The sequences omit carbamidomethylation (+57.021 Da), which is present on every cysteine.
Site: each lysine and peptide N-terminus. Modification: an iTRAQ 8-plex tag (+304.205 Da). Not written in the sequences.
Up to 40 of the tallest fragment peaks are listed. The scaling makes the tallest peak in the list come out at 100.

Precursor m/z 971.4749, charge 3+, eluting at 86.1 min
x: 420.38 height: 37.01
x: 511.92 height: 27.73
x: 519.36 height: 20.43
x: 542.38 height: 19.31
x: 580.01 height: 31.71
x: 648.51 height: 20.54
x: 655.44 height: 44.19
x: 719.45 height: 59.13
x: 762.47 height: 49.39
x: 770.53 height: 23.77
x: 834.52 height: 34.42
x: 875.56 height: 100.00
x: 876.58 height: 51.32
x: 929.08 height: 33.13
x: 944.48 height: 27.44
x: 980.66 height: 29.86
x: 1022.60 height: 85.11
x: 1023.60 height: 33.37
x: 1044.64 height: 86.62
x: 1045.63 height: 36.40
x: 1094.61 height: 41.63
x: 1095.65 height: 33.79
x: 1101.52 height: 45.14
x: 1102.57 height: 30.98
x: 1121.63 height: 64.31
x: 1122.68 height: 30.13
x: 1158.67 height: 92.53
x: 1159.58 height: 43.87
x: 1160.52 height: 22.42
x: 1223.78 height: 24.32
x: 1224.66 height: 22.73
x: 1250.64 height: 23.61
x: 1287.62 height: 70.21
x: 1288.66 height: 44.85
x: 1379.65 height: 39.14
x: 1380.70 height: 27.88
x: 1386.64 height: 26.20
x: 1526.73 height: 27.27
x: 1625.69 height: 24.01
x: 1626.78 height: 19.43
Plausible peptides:
* DVENIM(+15.99)VEEFVEGGPLDLFM(+15.99)HR | near certain, 99%
PTMs: oxidation on M6 and oxidation on M20
Chemical formula: C121[13C]7H198N31[15N]O41S2
Monoisotopic mass: 2911.4039 Da
Error: -0.3 ppm
Share of listed intensity explained: 77%
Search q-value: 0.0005
Neutral mass: 2911.403 Da
Residues whose order the peaks leave open: P15-L16, L18-R22
Matched peaks: 420.38 (b1), 511.92 (b6^2 or y13^3), 519.36 (b2), 580.01 (y10^2), 648.51 (b3), 719.45 (y5), 762.47 (b4), 834.52 (y6), 875.56 (b5), 876.58 (b5 iso1), 1022.60 (b6), 1023.60 (b6 iso1), 1044.64 (y8), 1045.63 (y8 iso1), 1101.52 (y9), 1102.57 (y9 iso1), 1121.63 (b7), 1122.68 (b7 iso1), 1158.67 (y10), 1159.58 (y10 iso1), 1250.64 (b8), 1287.62 (y11), 1288.66 (y11 iso1), 1379.65 (b9), 1380.70 (b9 iso1), 1386.64 (y12), 1526.73 (b10)

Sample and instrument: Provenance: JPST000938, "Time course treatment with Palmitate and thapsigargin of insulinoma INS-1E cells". The sample was obtained from Rattus rattus. Experimental condition: material: INS-1E insulinoma cells; strain: INS-1E. Digestion: trypsin. Fragmentation by CID; spectra measured on LTQ Orbitrap Velos. Fragment m/z values are accurate only to about 0.5.